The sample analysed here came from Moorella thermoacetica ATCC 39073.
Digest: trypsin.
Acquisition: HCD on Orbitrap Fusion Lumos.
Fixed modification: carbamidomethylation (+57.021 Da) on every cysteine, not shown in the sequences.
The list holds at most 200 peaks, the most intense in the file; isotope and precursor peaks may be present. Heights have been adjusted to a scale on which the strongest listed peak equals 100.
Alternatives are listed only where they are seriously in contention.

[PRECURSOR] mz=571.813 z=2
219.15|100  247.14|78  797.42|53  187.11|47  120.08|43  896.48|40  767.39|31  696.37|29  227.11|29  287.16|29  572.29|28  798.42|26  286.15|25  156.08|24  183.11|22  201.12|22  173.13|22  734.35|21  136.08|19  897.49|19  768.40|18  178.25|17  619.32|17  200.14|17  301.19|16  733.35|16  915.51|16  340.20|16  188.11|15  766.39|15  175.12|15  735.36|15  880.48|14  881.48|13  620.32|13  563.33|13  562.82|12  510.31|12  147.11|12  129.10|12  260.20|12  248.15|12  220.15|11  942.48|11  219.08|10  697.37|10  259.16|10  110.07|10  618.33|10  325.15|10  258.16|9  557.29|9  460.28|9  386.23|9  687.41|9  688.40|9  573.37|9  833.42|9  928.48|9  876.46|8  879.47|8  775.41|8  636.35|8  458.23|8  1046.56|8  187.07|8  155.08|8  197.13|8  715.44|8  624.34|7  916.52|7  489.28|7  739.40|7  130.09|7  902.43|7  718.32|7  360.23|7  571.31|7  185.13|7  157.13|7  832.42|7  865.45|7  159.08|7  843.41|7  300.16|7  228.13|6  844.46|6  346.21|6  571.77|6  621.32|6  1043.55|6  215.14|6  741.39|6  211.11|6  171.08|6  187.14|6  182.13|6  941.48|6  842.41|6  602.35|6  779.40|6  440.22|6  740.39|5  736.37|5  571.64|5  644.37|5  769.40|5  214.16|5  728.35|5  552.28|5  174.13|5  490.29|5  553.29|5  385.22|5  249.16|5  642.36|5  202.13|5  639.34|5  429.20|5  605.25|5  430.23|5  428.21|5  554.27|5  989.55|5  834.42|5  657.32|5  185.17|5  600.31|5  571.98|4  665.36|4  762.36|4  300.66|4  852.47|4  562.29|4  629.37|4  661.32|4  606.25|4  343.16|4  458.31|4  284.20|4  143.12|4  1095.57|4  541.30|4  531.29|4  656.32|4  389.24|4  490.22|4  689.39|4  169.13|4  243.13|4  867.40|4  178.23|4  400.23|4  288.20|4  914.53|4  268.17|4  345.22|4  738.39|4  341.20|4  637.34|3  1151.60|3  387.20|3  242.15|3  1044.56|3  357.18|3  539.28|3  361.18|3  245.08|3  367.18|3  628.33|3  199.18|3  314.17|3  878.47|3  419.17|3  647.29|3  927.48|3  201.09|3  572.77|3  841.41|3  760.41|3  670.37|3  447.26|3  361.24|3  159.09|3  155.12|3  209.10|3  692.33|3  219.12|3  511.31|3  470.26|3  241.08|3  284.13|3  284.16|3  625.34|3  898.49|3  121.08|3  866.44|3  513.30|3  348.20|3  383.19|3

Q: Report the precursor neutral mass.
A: Subtract 1.00728 from the m/z and multiply the result by 2: 1141.611 Da.

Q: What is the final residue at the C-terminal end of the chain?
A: Residue: histidine (H).

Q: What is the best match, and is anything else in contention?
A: VFVTGEGLIAH [secure]

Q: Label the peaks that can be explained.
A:
* 110.07 = H immonium
* 120.08 = F immonium
* 121.08 = F immonium isotope
* 156.08 = y1
* 209.10 = y2-H2O
* 219.15 = a2
* 220.15 = a2 isotope
* 227.11 = y2
* 247.14 = b2
* 248.15 = b2 isotope
* 284.20 = internal-GLI
* 300.16 = internal-EGL
* 340.20 = y3
* 341.20 = y3 isotope
* 346.21 = b3
* 357.18 = internal-GEGL
* 447.26 = b4
* 510.31 = y5
* 511.31 = y5 isotope
* 696.37 = y7
* 697.37 = y7 isotope
* 779.40 = y8-H2O
* 797.42 = y8
* 798.42 = y8 isotope
* 878.47 = y9-H2O
* 896.48 = y9
* 897.49 = y9 isotope
* 898.49 = y9 2nd isotope
* 1043.55 = y10
* 1044.56 = y10 isotope

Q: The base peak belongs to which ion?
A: The ion observed at m/z 219.15 is a2. It represents the first 2 residues (VF), charge 1+, minus CO.

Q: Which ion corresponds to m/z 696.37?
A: You are looking at y7 at m/z 696.37, which corresponds to the last 7 residues (GEGLIAH), charge 1+.

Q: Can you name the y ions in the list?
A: y1, y2, y3, y5, y7, y8, y9 and y10.